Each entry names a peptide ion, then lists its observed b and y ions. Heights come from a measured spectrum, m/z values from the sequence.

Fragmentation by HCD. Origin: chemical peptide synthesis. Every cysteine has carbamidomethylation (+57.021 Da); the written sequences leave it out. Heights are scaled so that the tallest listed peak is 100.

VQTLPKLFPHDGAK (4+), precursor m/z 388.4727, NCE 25
147.113 10 y1
218.150 1 y2
228.134 16 b2
264.132 4 y5^2
275.171 17 y3
295.492 1 y8^3
312.659 34 y6^2
329.182 4 b3
338.191 1 y9^3
370.542 50 y10^3
386.193 9 y7^2
387.897 1 b10^3
390.198 19 y4
390.753 1 b7^2
408.236 7 y11^3
426.240 1 b11^3
441.919 28 y12^3
442.735 4 y8^2
445.247 1 b12^3
464.287 1 b8^2
468.926 1 b13^3
484.605 11 y13^3
506.782 13 y9^2
527.257 18 y5
555.309 100 y10^2
611.851 12 y11^2
624.310 65 y6
662.375 6 y12^2
667.367 1 b12^2
771.378 15 y7
780.498 1 b7
884.462 18 y8
927.566 1 b8
1012.557 2 y9
1109.610 1 y10

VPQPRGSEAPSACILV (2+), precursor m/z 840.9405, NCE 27
118.086 1 y1
197.128 3 b2
231.170 18 y2
325.187 5 b3
344.254 2 y3
461.741 2 b9^2
504.285 4 y4
510.267 2 b10^2
553.783 5 b11^2
578.341 1 b5
589.302 14 b12^2
635.362 1 b6
669.317 100 b13^2
678.851 1 y13^2
722.394 1 b7
725.859 60 b14^2
759.407 9 y7
782.401 29 b15^2
791.406 7 y15^2
830.444 2 y8
851.437 6 b8
922.474 25 b9
1019.527 1 b10
1106.559 4 b11
1177.596 14 b12
1337.627 12 b13
1356.694 5 y13
1450.711 9 b14
1484.753 2 y14
1581.805 1 y15

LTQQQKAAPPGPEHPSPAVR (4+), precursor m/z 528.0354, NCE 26
175.119 2 y1
215.139 9 b2
313.685 7 y6^2
364.208 2 b6^2
381.868 3 y11^3
382.214 4 y7^2
399.727 8 b7^2
414.219 60 y12^3
435.246 8 b8^2
442.277 6 y4
483.772 3 b9^2
495.260 7 b14^3
495.262 7 y9^2
504.276 1 y15^3
523.773 20 y10^2
527.611 100 b15^3
529.309 1 y5
572.299 61 y11^2
589.648 4 y17^3
599.315 5 b5
620.825 91 y12^2
626.362 17 y6
632.334 27 y18^3
656.344 8 y13^2
666.017 36 y19^3
691.862 5 y14^2
742.386 8 b14^2
798.447 3 b7
869.484 22 b8